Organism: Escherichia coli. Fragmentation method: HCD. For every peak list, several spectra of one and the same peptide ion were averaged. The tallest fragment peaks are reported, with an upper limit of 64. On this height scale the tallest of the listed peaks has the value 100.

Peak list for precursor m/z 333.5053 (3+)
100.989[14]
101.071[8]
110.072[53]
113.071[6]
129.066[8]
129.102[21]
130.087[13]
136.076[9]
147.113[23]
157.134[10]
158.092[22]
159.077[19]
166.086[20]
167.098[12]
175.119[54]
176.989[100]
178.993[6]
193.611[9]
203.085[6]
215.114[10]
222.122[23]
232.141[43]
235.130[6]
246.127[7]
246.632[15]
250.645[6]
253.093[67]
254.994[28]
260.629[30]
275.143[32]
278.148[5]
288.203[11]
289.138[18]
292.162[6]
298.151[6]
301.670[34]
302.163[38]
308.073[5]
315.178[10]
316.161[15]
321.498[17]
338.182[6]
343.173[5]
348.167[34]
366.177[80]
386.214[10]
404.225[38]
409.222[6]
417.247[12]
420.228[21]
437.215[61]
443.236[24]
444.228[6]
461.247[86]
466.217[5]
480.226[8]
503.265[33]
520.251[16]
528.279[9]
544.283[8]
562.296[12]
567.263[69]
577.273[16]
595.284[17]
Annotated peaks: 175.119: y1+, 232.141: y2+, 167.098: y3++, 404.225: y4+, 461.247: y5+, 562.296: y6+, 253.093: b2+, 366.177: b3+, 437.215: b4+, 595.284: b6+, 158.092: y1-NH3+, 215.114: y2-NH3+, 315.178: y3-H2O+, 316.161: y3-NH3+, 386.214: y4-H2O+, 193.611: y4-H2O++, 443.236: y5-H2O+, 222.122: y5-H2O++, 544.283: y6-H2O+, 348.167: b3-H2O+, 520.251: b5-H2O+, 260.629: b5-H2O++, 577.273: b6-H2O+, 289.138: b6-H2O++, 338.182: a3+, 409.222: a4+, 101.071: int. GA-CO, 129.066: int. GA, 159.077: int. TG, 110.072: imm(H)
Candidates:
- HDIATGATGR, probability 99%
Matched intensity: 57% | Backbone bonds with an ion: 8 of 9 | Protein: Anaerobic glycerol-3-phosphate dehydrogenase subunit A (glpA, P0A9C0)